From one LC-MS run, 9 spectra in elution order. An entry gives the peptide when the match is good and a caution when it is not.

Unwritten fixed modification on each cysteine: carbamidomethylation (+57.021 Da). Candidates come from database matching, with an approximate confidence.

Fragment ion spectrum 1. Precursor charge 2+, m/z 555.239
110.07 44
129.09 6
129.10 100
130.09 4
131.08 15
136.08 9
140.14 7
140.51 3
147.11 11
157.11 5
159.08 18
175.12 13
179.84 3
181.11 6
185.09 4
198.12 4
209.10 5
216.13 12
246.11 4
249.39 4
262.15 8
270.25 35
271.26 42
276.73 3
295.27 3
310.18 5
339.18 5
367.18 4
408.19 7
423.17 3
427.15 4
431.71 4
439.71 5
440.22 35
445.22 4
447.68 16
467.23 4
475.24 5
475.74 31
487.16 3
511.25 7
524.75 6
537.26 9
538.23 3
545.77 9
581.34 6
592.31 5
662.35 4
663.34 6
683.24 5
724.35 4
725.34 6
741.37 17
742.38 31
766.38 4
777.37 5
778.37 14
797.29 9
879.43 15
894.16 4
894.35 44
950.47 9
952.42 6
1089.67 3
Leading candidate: unknown
Neutral mass: 1108.463 Da

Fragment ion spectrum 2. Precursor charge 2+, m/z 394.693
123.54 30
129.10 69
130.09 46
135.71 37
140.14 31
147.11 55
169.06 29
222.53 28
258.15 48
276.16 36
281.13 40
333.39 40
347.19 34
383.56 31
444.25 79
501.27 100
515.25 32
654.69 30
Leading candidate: EGTGPAEK [very likely]
Modifications: none
Share of listed intensity explained: 62%
Backbone bonds with an ion: 5 of 7
Neutral mass: 787.371 Da
Order taken from the database: E1-T3
Annotation: y1 at 147.11, y2 at 276.16, y3 at 347.19, y4 at 444.25, y5 at 501.27, y1-H2O at 129.10, y1-NH3 at 130.09, y2-H2O at 258.15, b2-H2O at 169.06

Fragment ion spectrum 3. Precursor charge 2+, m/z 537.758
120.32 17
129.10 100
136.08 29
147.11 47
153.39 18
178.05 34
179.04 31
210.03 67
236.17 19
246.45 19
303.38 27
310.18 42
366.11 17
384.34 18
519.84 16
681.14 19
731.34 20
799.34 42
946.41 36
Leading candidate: KFASDSEYK [very likely]
Modifications: none
Share of listed intensity explained: 48%
Backbone bonds with an ion: 4 of 8
Neutral mass: 1073.501 Da
Order taken from the database: A3-E7
Annotation: y1 at 147.11, y2 at 310.18, y7 at 799.34, y8 at 946.41, y1-H2O at 129.10, imm Y at 136.08

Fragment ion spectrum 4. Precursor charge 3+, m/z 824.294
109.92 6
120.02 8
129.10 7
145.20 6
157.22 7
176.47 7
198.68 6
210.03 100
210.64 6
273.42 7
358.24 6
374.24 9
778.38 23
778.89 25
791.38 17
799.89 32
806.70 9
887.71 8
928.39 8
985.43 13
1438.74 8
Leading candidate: unknown
Neutral mass: 2469.860 Da

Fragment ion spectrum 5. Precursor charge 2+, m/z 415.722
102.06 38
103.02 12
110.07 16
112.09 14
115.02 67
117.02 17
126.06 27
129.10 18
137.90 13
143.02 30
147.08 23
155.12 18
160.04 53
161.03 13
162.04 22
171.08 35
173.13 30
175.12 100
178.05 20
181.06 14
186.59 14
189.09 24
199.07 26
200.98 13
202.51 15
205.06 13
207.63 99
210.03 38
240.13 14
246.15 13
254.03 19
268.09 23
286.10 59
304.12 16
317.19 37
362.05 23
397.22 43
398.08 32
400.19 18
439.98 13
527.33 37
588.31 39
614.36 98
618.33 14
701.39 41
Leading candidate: ESSLPAAR [near certain]
Modifications: none
Share of listed intensity explained: 48%
Backbone bonds with an ion: 7 of 7
Neutral mass: 829.429 Da
Order taken from the database: none
Annotation: y1 at 175.12, y2 at 246.15, y3 at 317.19, y4^2+ at 207.63, y5 at 527.33, y6 at 614.36, y7 at 701.39, b3 at 304.12, y4-NH3 at 397.22, b2-H2O at 199.07, b3-H2O at 286.10, a1 at 102.06, a2 at 189.09, int PAA at 240.13, imm R-NH3 at 112.09

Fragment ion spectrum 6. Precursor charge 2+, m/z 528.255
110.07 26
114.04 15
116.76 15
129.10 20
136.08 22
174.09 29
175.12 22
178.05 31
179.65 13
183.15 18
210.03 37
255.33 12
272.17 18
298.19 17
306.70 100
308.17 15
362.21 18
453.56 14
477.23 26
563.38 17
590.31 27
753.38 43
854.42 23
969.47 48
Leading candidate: NSTYLDSQK [very likely]
Modifications: none
Share of listed intensity explained: 33%
Backbone bonds with an ion: 5 of 8
Neutral mass: 1054.495 Da
Order taken from the database: N1-S2, S7-K9
Annotation: y3 at 362.21, y4 at 477.23, y5 at 590.31, y6 at 753.38, y7 at 854.42, y1-H2O at 129.10, a2 at 174.09, imm Y at 136.08

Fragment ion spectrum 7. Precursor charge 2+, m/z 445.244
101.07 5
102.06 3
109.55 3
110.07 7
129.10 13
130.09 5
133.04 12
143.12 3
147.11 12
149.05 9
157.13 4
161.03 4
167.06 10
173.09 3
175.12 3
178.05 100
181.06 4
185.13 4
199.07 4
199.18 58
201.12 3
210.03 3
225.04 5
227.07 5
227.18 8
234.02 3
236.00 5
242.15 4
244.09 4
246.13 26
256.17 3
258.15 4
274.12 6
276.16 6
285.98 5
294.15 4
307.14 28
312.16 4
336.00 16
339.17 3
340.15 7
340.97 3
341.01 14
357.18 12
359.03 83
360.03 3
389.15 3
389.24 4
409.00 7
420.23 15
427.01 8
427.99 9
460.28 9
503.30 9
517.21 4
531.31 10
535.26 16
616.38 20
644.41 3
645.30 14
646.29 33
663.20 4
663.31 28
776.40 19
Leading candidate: LLQDLCK [near certain]
Modifications: only the fixed ones
Share of listed intensity explained: 38%
Backbone bonds with an ion: 6 of 6
Neutral mass: 888.473 Da
Order taken from the database: none
Annotation: y1 at 147.11, y2 at 307.14, y3 at 420.23, y4 at 535.26, y5 at 663.31, y6 at 776.40, b2 at 227.18, y1-H2O at 129.10, y1-NH3 at 130.09, y5-H2O at 645.30, y5-NH3 at 646.29, a2 at 199.18, int LQD at 357.18, int DLC at 389.15, int QDLC at 517.21, imm Q at 101.07, imm C(cam) at 133.04

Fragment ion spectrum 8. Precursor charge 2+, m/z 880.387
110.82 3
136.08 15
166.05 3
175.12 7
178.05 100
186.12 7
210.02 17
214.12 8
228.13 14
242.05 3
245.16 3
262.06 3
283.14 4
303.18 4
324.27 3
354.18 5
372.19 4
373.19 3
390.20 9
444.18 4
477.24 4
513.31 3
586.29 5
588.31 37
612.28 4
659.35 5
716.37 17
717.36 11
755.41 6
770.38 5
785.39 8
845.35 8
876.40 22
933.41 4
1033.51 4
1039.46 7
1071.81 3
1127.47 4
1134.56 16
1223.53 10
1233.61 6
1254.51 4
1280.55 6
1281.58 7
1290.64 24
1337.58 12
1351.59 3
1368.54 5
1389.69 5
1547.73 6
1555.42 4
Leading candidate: unidentified
Neutral mass: 1758.759 Da

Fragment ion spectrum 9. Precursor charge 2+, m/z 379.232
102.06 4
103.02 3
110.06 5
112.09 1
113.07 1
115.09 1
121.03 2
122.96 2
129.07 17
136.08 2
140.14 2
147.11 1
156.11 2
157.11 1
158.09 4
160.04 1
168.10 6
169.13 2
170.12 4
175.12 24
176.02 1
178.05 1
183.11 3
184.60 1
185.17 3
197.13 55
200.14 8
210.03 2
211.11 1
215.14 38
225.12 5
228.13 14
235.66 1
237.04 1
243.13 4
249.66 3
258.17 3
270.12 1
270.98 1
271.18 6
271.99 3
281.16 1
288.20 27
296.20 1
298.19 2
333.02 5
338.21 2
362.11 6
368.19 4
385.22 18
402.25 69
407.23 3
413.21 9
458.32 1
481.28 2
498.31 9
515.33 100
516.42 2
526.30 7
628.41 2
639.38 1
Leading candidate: EIGIGIR [toss-up]; alternatively EIIGGIR [long shot]
These differ by one swap of neighbours.
Neutral mass: 756.449 Da
Annotation (top candidate): y1 at 175.12, y2 at 288.20, y5 at 515.33, y5^2+ at 258.17, y6 at 628.41, b2 at 243.13, y1-H2O at 157.11, y1-NH3 at 158.09, y2-NH3 at 271.18, y5-NH3 at 498.31, y5-NH3^2+ at 249.66, b2-H2O at 225.12, a1 at 102.06, a2 at 215.14, int GIG at 228.13, imm R-NH3 at 112.09

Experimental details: Digestion: trypsin. Measured on Q Exactive (HCD).